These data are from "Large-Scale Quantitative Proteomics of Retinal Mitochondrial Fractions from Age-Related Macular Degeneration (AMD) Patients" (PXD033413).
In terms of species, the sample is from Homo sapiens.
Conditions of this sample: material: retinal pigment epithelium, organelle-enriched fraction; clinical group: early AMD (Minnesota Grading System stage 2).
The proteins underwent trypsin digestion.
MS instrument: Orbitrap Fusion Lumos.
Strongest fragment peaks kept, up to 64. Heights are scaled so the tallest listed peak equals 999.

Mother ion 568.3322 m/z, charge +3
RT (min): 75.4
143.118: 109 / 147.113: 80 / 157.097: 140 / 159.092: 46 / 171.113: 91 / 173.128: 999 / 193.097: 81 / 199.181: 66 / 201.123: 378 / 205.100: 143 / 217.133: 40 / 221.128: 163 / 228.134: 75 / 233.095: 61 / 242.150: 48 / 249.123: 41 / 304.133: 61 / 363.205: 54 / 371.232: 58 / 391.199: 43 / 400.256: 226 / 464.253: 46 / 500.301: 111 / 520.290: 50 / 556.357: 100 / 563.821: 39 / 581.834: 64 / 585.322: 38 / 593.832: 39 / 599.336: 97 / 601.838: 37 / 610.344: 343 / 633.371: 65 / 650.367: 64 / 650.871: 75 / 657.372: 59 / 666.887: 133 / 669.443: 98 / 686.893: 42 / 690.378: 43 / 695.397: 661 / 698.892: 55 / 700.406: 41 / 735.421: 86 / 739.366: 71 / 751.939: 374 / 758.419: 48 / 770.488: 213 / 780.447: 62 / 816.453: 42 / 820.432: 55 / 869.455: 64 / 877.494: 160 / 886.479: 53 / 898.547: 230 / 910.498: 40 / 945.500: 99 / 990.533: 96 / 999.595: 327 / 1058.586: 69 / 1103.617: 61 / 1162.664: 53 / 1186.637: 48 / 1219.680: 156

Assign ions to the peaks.
143.118 = IG-CO internal, 147.113 = y1, 157.097 = GV internal, 171.113 = IG internal, 173.128 = a2, 201.123 = b2, 228.134 = GLG internal, 371.232 = b4, 391.199 = GLGY internal, 400.256 = y4, 500.301 = y9^2, 556.357 = y5, 581.834 = y10^2, 610.344 = y11^2, 666.887 = y12^2, 669.443 = y6, 695.397 = y13^2, 751.939 = y14^2, 770.488 = y7, 898.547 = y8, 999.595 = y9, 1162.664 = y10, 1219.680 = y11

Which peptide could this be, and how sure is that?
SLIGLGYTQTLRPGVK, high

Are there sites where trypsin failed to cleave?
No missed sites.